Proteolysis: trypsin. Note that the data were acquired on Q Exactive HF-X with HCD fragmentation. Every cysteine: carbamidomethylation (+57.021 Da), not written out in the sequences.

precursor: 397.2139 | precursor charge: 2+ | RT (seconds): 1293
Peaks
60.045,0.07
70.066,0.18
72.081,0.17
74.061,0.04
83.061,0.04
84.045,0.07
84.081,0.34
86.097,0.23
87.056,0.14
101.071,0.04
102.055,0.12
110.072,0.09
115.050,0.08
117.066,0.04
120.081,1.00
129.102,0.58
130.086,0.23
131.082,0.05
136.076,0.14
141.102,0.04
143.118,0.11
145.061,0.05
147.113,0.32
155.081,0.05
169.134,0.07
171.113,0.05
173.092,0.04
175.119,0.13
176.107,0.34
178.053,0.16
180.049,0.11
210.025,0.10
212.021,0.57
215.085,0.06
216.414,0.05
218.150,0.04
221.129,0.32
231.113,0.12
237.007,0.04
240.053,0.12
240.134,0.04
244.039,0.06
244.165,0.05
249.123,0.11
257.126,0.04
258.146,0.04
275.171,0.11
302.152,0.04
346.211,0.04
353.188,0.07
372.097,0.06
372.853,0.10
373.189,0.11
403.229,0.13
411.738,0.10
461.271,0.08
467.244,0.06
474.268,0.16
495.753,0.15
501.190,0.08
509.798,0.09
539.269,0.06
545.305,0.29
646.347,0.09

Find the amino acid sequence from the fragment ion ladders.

The precursor ion at m/z 397.2139 carries charge 2+, so its neutral mass is 792.413 Da.

y series | from C-terminus | start H2O + H+ (19.018):
y1 147.113: +128.095 = K
y2 218.150: +71.037 = A
y3 275.171: +57.021 = G
y4 346.211: +71.040 = A
y5 403.229: +57.018 = G
y6 474.268: +71.039 = A
y7 545.305: +71.037 = A
y8 646.347: +101.042 = T
Spacing between the final y ion and MH+: 147.07 = F

Match: FTAAGAGAK, calculated mass 792.413 Da.

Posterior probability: 99%
Ion assignments:
mz,ion
120.081,imm F
129.102,y1-H2O
84.081,imm K-NH3
221.129,a2
147.113,y1
545.305,y7
130.086,y1-NH3
474.268,y6
403.229,y5
231.113,b2-H2O
275.171,y3
249.123,b2
373.189,b4-H2O
646.347,y8
257.126,int(AGAG)
302.152,b3-H2O
346.211,y4
74.061,imm T
258.146,y3-NH3
218.150,y2